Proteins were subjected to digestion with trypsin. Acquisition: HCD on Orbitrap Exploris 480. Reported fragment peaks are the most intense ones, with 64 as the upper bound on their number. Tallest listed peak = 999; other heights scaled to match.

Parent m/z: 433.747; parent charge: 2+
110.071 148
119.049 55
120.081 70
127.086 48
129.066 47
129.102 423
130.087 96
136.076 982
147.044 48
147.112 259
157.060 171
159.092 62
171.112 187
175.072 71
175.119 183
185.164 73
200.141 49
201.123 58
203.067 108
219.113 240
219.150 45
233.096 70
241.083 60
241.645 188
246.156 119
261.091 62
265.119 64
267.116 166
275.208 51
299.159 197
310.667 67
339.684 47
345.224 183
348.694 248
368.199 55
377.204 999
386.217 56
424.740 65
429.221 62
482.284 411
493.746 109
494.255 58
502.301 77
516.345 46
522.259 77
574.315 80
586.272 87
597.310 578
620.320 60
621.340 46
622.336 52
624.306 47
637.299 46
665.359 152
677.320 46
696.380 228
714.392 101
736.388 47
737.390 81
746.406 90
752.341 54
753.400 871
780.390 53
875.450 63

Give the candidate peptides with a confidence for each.
IGVDHVAR (99%)

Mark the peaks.
y1 = 175.119, y2 = 246.156, y3 = 345.224, y4 = 482.284, y4++ = 241.645, y5 = 597.310, y5++ = 299.159, y6 = 696.380, y6++ = 348.694, y7 = 753.400, y7++ = 377.204, b2 = 171.112, b6 = 621.340, y6-H2O++ = 339.684, y7-H2O++ = 368.199, precursor-H2O++ = 424.740, H immonium = 110.071

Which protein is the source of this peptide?
COP9 signalosome complex subunit 6 (Cops6, O88545), residues 195 to 202.

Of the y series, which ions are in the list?
y1, y2, y3, y4, y5, y6 and y7.

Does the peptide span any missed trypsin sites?
Count: 0.